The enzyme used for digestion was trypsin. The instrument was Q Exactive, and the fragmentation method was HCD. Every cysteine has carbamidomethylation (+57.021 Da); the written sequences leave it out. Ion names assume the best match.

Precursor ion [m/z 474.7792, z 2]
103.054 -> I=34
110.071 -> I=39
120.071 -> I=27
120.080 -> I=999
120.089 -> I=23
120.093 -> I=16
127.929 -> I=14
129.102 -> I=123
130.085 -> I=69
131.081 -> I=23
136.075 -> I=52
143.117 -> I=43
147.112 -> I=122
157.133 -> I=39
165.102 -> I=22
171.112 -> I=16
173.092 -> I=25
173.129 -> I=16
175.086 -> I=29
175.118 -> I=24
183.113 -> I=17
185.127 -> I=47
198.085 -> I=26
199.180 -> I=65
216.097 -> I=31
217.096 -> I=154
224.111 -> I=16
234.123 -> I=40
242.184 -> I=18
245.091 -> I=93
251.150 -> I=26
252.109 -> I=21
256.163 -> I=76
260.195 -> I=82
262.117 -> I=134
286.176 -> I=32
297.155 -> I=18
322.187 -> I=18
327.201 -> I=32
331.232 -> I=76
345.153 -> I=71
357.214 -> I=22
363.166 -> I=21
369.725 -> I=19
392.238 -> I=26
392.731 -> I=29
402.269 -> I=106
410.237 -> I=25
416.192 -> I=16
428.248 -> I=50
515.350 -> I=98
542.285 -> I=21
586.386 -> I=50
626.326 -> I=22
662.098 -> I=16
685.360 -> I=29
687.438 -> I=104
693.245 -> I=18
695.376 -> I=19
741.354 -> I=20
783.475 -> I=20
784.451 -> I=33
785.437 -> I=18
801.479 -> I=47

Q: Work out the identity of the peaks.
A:
mz,ion
147.112,y1 +K
260.195,y2 +L
331.232,y3 +A
402.269,y4 +A
515.350,y5 +L
586.386,y6 +A
687.438,y7 +T
801.479,y8 +N
262.117,b2 +FN
363.166,b3 +T
129.102,y1-H2O
130.085,y1-NH3
242.184,y2-H2O
783.475,y8-H2O
784.451,y8-NH3
392.238,y8-H2O^2+
392.731,y8-NH3^2+
245.091,b2-NH3
345.153,b3-H2O
416.192,b4-H2O
234.123,a2
157.133,internal AL-CO
173.092,internal TA
185.127,internal AL
198.085,internal NT-H2O
216.097,internal NT
256.163,internal ALA
286.176,internal TAL
327.201,internal ALAA
357.214,internal TALA
120.080,immonium F

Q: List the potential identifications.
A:
- FNTALAALK, probability 99%

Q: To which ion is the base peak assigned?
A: m/z 120.080: immonium F, the immonium ion of phenylalanine.

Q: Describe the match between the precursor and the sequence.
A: theoretical_mz=474.7793; error=-0.2 ppm.

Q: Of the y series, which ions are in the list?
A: y1, y2, y3, y4, y5, y6, y7 and y8.